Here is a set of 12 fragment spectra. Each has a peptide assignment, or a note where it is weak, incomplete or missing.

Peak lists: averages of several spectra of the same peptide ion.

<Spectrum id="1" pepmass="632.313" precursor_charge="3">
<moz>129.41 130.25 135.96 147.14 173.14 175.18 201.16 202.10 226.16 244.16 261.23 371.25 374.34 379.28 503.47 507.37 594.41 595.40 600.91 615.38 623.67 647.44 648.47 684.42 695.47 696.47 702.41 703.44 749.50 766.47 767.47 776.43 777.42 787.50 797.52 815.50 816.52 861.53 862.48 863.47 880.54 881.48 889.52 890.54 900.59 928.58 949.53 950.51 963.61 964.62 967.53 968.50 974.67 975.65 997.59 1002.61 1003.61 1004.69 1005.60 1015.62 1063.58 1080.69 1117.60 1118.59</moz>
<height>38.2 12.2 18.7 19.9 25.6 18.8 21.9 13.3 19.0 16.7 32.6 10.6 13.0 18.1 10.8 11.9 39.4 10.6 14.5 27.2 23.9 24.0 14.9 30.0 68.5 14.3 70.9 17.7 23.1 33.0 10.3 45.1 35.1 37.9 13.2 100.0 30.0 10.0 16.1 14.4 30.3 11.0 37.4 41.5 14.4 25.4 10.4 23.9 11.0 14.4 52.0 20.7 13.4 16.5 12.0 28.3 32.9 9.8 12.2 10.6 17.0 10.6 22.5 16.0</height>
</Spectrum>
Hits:
  RVDEDSILSNATSQGFR [0.99]
Intensity explained: 55%
Order taken from the database: R1-D3, E4-D5
Fragment annotation: 175.18 = y1, 371.25 = b3, 379.28 = y3, 507.37 = y4, 594.41 = y5, 595.40 = y5 isotope, 600.91 = b11 2+, 615.38 = b5, 684.42 = b6-H2O, 695.47 = y6, 696.47 = y6 isotope, 702.41 = b6, 703.44 = b6 isotope, 749.50 = y7-NH3, 766.47 = y7, 767.47 = y7 isotope, 787.50 = b15 2+, 797.52 = b7-H2O, 815.50 = b7, 816.52 = b7 isotope, 862.48 = y8-H2O, 880.54 = y8, 881.48 = y8 isotope, 928.58 = b8, 949.53 = y9-H2O, 950.51 = y9-NH3, 967.53 = y9, 968.50 = y9 isotope, 997.59 = b9-H2O, 1015.62 = b9, 1063.58 = y10-NH3, 1080.69 = y10

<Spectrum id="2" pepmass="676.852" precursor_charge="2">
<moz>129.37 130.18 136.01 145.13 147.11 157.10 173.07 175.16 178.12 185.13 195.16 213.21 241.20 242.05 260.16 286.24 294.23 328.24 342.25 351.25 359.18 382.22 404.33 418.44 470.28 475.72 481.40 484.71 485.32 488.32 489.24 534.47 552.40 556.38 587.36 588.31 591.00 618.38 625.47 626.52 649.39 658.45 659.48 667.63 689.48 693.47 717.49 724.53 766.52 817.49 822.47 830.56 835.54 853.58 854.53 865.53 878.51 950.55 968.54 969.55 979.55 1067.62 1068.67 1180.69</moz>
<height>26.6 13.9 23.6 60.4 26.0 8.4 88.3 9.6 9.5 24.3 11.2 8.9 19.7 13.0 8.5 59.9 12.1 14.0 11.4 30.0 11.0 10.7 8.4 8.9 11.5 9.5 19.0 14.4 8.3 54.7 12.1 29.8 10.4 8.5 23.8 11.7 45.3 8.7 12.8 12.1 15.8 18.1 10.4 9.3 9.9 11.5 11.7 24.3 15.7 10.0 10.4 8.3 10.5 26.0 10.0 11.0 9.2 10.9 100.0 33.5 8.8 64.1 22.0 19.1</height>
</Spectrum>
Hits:
  TALVDEHVHGFK [0.99]
Intensity explained: 63%
Order taken from the database: T1-A2
Fragment annotation: 145.13 = a2, 147.11 = y1, 173.07 = b2, 286.24 = b3, 294.23 = y2, 351.25 = y3, 470.28 = y4-H2O, 488.32 = y4, 489.24 = y4 isotope, 534.47 = y9 2+, 587.36 = y5, 588.31 = y5 isotope, 591.00 = y10 2+, 724.53 = y6, 766.52 = b7, 835.54 = y7-H2O, 853.58 = y7, 854.53 = y7 isotope, 865.53 = b8, 950.55 = y8-H2O, 968.54 = y8, 969.55 = y8 isotope, 1067.62 = y9, 1068.67 = y9 isotope, 1180.69 = y10

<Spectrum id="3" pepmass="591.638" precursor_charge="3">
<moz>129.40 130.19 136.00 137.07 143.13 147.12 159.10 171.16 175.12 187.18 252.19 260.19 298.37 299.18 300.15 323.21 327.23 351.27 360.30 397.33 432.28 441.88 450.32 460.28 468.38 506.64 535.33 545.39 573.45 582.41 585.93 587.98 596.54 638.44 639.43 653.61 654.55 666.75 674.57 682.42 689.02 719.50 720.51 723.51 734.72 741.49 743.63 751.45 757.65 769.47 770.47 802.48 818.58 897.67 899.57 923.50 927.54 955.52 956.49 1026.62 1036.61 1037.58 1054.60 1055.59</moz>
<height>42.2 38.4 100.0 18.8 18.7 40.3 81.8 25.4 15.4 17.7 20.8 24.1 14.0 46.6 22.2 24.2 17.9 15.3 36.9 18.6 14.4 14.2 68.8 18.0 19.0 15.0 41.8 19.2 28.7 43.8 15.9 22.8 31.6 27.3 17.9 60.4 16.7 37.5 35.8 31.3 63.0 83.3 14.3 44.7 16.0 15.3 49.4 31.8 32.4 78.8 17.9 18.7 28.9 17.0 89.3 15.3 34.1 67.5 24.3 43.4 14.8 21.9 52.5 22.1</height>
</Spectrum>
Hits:
  RYNTFSWVHNAHLK [0.99]
Intensity explained: 55%
Order taken from the database: R1-T4
Fragment annotation: 136.00 = imm(Y), 147.12 = y1, 159.10 = imm(W), 260.19 = y2, 360.30 = y6 2+, 397.33 = y3, 450.32 = y4-H2O, 468.38 = y4, 535.33 = b4, 582.41 = y5, 585.93 = parent-H2O 3+, 596.54 = b9 2+, 653.61 = b10 2+, 682.42 = b5, 689.02 = b11 2+, 719.50 = y6, 720.51 = y6 isotope, 751.45 = b6-H2O, 757.65 = b12 2+, 769.47 = b6, 770.47 = b6 isotope, 818.58 = y7, 955.52 = b7, 956.49 = b7 isotope, 1036.61 = b8-H2O, 1037.58 = b8-NH3, 1054.60 = b8, 1055.59 = b8 isotope

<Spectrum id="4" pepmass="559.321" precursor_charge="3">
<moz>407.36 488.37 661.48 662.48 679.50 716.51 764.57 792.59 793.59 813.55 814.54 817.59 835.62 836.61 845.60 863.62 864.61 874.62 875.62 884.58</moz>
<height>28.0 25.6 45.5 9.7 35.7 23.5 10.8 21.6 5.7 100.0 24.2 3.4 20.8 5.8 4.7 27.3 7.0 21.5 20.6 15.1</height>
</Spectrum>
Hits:
  RQVPPTLAPIDALER [0.90]
Intensity explained: 80%
Order taken from the database: R1-T6, I10-D11, A12-R15
Fragment annotation: 407.36 = y7 2+, 488.37 = y4, 661.48 = b6-H2O, 679.50 = b6, 716.51 = y6, 792.59 = b7, 793.59 = b7 isotope, 813.55 = y7, 814.54 = y7 isotope, 845.60 = b8-H2O, 863.62 = b8, 864.61 = b8 isotope, 884.58 = y8

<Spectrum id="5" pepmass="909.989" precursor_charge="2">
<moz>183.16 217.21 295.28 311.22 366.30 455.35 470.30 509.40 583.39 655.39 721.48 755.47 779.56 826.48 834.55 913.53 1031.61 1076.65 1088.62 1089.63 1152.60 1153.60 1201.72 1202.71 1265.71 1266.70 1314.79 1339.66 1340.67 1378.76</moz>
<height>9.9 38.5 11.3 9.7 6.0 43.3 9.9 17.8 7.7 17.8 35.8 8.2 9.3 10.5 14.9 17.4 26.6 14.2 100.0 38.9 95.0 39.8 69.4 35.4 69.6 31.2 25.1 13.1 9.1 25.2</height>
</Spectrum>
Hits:
  VDILILGGGM[+15.9949]IYTFYK [0.90]
Intensity explained: 37%
Order taken from the database: V1-L4, G7-M10, Y12-K16
Fragment annotation: 311.22 = b3-NH3, 721.48 = y5, 834.55 = y6, 1152.60 = y10, 1153.60 = y10 isotope, 1265.71 = y11, 1266.70 = y11 isotope, 1378.76 = y12

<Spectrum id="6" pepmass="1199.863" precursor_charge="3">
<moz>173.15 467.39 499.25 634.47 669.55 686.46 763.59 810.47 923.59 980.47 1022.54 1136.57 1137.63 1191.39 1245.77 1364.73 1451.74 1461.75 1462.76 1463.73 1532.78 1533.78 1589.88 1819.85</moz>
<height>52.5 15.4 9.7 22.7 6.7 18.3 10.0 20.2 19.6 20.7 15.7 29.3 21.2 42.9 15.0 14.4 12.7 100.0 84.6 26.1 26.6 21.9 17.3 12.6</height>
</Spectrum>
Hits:
  SIDWNDELNDHPGTNEDIAPIDNDGSELASESK [0.60]
  other [0.40]
Fragment annotation: 173.15 = a2, 634.47 = y6, 763.59 = y7, 1022.54 = y10, 1136.57 = y11, 1137.63 = y11 isotope, 1364.73 = y13, 1461.75 = y14, 1462.76 = y14 isotope, 1532.78 = y15, 1533.78 = y15 isotope, 1819.85 = b16-H2O

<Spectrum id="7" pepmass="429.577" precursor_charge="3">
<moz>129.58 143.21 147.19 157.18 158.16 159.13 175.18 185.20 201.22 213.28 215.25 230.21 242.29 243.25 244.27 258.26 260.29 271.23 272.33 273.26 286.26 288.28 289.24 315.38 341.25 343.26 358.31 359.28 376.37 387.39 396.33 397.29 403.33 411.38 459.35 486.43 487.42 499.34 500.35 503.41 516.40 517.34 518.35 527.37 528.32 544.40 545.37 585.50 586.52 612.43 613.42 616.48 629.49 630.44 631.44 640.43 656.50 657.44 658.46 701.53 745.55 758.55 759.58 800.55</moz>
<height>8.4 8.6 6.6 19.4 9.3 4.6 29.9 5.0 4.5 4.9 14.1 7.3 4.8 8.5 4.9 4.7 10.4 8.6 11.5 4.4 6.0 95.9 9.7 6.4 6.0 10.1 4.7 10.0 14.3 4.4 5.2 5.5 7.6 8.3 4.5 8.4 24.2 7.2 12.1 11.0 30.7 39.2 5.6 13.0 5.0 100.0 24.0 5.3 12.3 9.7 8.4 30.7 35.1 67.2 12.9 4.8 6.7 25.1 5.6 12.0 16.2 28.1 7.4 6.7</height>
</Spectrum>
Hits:
  RTTQGILNDLR [0.99]
Intensity explained: 58%
Order taken from the database: R1-T2
Fragment annotation: 157.18 = y1-H2O, 175.18 = y1, 230.21 = a2, 258.26 = b2, 271.23 = y2-NH3, 288.28 = y2, 341.25 = b3-H2O, 359.28 = b3, 403.33 = y3, 459.35 = a4, 487.42 = b4, 499.34 = y4-H2O, 500.35 = b9 2+ or y4-NH3, 517.34 = y4, 518.35 = y4 isotope, 527.37 = b5-NH3, 528.32 = b5-NH3 isotope, 544.40 = b5, 545.37 = b5 isotope, 612.43 = y5-H2O, 630.44 = y5, 631.44 = y5 isotope, 640.43 = b6-NH3, 657.44 = b6, 658.46 = b6 isotope, 800.55 = y7

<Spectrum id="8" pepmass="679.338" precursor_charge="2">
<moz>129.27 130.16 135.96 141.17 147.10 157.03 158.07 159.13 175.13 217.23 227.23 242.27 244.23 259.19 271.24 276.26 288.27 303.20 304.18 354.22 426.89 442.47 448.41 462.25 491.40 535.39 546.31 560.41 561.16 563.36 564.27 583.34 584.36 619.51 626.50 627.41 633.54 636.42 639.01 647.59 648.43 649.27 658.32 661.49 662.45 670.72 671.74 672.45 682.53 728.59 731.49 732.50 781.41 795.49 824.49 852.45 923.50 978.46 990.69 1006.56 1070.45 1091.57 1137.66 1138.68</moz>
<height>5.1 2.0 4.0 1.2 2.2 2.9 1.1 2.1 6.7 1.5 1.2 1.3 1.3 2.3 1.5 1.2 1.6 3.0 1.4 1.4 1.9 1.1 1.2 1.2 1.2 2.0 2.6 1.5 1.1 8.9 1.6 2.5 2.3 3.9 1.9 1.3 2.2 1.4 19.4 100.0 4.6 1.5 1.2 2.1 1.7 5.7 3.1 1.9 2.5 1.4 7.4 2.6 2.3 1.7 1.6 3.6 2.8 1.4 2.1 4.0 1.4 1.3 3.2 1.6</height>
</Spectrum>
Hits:
  RFSGDFAAAM[+15.9949]IR [0.99]
Intensity explained: 13%
Order taken from the database: R1-D5, F6-A7, M10-I11
Fragment annotation: 129.27 = a1, 175.13 = y1, 535.39 = a5, 546.31 = b5-NH3, 563.36 = b5, 564.27 = b5 isotope, 781.41 = b7, 852.45 = b8, 923.50 = b9

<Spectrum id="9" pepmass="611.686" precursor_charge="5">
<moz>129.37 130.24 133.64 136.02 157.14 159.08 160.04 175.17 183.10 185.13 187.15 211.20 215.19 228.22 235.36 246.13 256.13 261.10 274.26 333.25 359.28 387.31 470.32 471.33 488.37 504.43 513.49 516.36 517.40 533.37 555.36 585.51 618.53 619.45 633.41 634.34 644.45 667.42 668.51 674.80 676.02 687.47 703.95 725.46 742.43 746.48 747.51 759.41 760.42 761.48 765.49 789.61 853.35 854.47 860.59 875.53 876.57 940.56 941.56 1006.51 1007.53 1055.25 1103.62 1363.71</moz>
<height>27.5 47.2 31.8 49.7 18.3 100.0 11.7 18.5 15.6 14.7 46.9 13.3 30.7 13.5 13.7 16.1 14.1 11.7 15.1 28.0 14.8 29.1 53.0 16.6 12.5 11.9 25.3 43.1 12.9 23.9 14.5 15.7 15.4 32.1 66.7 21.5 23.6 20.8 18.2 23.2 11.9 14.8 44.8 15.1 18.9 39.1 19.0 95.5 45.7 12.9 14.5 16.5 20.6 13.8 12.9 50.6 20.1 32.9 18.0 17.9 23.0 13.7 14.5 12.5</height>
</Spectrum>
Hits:
  RVMEQDWSWN[+0.9840]RPALDYMELYHSAR [0.90]
  RVMEQ[+0.9840]DWSWNRPALDYMELYHSAR [0.10]
The site of the modification is ambiguous.
Intensity explained: 55%
Order taken from the database: R1-V2, W7-N10, R11-D15
Fragment annotation, assuming the first: 136.02 = imm(Y), 157.14 = y1-H2O, 159.08 = imm(W), 175.17 = y1, 228.22 = a2 or y2-H2O, 246.13 = y2, 256.13 = b2, 333.25 = y3, 359.28 = a3, 387.31 = b3, 470.32 = y4, 471.33 = y4 isotope, 488.37 = a4, 516.36 = b4, 517.40 = b4 isotope, 585.51 = y9 2+, 633.41 = y5, 634.34 = y5 isotope, 644.45 = b5, 667.42 = b10 2+, 742.43 = b6-NH3, 746.48 = y6, 747.51 = y6 isotope, 759.41 = b6, 760.42 = b6 isotope, 875.53 = y7, 876.57 = y7 isotope, 1006.51 = y8

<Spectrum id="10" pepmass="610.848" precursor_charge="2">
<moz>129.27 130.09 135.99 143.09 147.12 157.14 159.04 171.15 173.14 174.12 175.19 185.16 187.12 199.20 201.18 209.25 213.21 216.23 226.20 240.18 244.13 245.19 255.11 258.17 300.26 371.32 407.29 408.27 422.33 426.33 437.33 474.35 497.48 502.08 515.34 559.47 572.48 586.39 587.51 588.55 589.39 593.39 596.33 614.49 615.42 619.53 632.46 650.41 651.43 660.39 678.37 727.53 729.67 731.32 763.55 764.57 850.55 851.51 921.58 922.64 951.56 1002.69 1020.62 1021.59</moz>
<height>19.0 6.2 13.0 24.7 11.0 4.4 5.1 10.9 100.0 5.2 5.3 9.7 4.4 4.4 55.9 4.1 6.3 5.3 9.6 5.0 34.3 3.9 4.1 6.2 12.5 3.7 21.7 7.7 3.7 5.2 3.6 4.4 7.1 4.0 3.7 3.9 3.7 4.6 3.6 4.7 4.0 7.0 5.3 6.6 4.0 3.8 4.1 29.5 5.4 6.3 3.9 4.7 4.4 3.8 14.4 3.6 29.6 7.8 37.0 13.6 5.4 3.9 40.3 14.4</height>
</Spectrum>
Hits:
  TVVASLGSVYPK [0.99]
Intensity explained: 69%
Order taken from the database: T1-V2, S8-V9
Fragment annotation: 129.27 = y1-H2O, 135.99 = imm(Y), 147.12 = y1, 173.14 = a2, 201.18 = b2, 226.20 = y2-H2O, 244.13 = y2, 300.26 = b3, 371.32 = b4, 407.29 = y3, 408.27 = y3 isotope, 593.39 = y5, 632.46 = y6-H2O, 650.41 = y6, 651.43 = y6 isotope, 763.55 = y7, 764.57 = y7 isotope, 850.55 = y8, 851.51 = y8 isotope, 921.58 = y9, 922.64 = y9 isotope, 1002.69 = y10-H2O, 1020.62 = y10, 1021.59 = y10 isotope

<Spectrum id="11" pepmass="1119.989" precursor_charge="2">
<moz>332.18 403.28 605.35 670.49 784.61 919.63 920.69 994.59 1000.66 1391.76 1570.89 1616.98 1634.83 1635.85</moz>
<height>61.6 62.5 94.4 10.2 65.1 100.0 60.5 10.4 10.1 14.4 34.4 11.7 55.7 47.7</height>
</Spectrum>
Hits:
  SPFASDPSQEETDGPEM[+15.9949]AVTK [0.60]
  other [0.40]
Fragment annotation: 332.18 = b3, 403.28 = b4, 605.35 = b6, 1391.76 = b13, 1634.83 = y15, 1635.85 = y15 isotope

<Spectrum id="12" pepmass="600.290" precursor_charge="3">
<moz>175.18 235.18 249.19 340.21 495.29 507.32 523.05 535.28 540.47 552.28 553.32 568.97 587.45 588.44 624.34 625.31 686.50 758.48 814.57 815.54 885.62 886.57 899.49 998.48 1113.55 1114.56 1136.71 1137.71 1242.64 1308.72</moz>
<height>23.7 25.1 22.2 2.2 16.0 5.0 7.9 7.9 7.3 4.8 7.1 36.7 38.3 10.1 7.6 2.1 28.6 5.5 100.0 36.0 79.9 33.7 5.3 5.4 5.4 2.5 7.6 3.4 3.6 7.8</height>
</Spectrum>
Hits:
  VDFEGN[+0.9840]GGHAGAVLMPAR [0.90]
Intensity explained: 77%
Order taken from the database: V1-E4, G5-N6, G8-H9, G11-A12, L14-A17
Fragment annotation: 175.18 = y1, 540.47 = y11 2+, 568.97 = y12 2+, 587.45 = y5, 588.44 = y5 isotope, 686.50 = y6, 814.57 = y8, 815.54 = y8 isotope, 885.62 = y9, 886.57 = y9 isotope, 1113.55 = b12, 1114.56 = b12 isotope, 1136.71 = y12, 1137.71 = y12 isotope, 1308.72 = y14

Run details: The sample was sourced from Zea mays. Which fragmentation method? HCD. Fragment masses are of low resolution, good to about 0.5 m/z.